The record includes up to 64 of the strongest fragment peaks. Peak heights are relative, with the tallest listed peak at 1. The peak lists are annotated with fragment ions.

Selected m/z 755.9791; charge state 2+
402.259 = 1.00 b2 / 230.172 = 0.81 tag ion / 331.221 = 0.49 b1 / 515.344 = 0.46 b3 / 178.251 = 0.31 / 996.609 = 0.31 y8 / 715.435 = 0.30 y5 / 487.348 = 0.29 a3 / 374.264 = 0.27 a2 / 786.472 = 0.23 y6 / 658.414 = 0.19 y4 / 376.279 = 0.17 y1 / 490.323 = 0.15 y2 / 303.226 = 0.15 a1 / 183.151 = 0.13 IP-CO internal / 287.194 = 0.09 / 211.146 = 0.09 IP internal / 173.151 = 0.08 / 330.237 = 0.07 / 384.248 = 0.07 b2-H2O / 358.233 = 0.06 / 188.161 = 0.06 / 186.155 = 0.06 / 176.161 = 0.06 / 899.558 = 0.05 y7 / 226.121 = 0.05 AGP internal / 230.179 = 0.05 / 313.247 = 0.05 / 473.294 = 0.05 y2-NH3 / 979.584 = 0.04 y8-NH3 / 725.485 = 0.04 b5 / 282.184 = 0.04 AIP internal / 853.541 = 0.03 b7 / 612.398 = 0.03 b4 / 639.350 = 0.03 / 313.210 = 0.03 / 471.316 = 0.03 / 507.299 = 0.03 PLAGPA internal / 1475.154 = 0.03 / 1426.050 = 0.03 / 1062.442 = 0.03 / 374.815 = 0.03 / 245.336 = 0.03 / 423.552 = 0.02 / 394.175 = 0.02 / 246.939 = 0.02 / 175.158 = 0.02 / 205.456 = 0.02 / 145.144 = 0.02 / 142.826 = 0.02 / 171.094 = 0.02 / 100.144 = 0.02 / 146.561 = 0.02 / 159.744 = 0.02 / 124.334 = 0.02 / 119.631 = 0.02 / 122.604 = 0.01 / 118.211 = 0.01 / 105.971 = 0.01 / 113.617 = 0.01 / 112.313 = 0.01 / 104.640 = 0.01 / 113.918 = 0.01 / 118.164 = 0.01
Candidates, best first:
- (+229.16)-TAIPLAGPANK(+229.16) [near certain, 99%]
Formula: C63[13C]8H121N15[15N]2O18; Calculated monoisotopic mass: 1509.9285 Da; Mass error: +10.0 ppm; Matched intensity: 79%; Bond coverage: 9 of 10; Protein match: FAD-dependent pyridine nucleotide-disulphide oxidoreductase (Dhaf_1505, B8FP32); Species: Desulfitobacterium hafniense; Observed mass: 1509.944 Da; Order not shown by the fragments: P8-A9

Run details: Origin (species): Desulfitobacterium hafniense DCB-2. The sample: strain: DCB-2; material: cells; extract: OFF-Gel peptide fraction; fraction: 12. Enzyme used for proteolysis: trypsin. Mass spectrometer: Orbitrap Fusion Lumos. Fragmentation method: HCD.